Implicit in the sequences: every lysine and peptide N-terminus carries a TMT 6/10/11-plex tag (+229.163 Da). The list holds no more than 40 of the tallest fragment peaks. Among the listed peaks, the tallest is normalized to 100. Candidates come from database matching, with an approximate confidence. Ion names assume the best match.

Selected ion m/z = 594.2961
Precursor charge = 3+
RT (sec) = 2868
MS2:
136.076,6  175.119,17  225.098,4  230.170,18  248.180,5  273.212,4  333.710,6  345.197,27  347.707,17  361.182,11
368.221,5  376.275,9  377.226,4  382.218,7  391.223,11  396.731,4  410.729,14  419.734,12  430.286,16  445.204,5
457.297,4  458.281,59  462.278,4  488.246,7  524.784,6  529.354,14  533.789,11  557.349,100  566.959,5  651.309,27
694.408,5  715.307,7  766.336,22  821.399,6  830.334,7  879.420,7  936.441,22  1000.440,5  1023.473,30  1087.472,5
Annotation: y1 +R = 175.12, y5 = 715.31, y6 +D = 830.33, y8 +GL = 1000.44, y9 +S = 1087.47, b1 +D = 345.20, b2 +I = 458.28, b3 +V = 557.35, b4 +H = 694.41, b4 2+ = 347.71, b5 2+ +S = 391.22, b6 2+ +G = 419.73, b8 2+ +LD = 533.79, y4-CH4SO = 488.25, y5-CH4SO = 651.31, y6-CH4SO = 766.34, y7-CH4SO = 879.42, y8-CH4SO = 936.44, y9-CH4SO = 1023.47, b5-H2O 2+ = 382.22, b6-H2O 2+ = 410.73, b8-H2O 2+ = 524.78, a2 = 430.29, a3 = 529.35, internal HS = 225.10, imm Y = 136.08, intact tag = 230.17
Assignment: DIVHSGLDYTM(+15.99)ER
Match confidence: 0.99
Modified residues: oxidation on M11; Molecular formula: C73[13C]4H122N19[15N]O26S; Explained intensity: 87%; Source protein: Glutamate dehydrogenase, mitochondrial (Gdh, P54385); Residues: 509-521; Organism: Drosophila melanogaster; Neutral mass: 1779.866 Da

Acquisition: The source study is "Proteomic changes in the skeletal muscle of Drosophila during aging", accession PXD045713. This one is from Drosophila melanogaster. Experimental condition: run type: fraction series; strain: w1118; material: thorax (skeletal muscle), male; mixed conditions: age 1 week and 8 weeks; fraction: 10. For digestion, trypsin was used. Instrument = Orbitrap Fusion; fragmentation = HCD.